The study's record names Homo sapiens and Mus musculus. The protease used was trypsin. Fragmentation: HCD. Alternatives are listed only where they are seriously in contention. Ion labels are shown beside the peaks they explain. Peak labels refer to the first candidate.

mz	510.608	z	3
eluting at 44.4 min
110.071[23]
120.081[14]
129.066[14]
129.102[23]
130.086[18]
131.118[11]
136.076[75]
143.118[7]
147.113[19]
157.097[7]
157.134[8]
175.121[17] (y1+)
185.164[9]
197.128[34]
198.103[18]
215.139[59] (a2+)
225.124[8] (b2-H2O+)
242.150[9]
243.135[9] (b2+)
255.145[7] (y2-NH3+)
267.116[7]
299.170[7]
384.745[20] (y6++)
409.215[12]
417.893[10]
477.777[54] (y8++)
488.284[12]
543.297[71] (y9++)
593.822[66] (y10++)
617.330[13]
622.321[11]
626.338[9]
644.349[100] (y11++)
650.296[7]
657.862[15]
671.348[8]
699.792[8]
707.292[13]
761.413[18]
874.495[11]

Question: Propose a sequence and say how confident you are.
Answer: EITTMADRINLPR, probability 99%

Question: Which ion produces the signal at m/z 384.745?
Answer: Assignment for m/z 384.745: y6++, i.e. the last 6 residues (RINLPR), charge 2+.

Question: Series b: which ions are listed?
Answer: b2.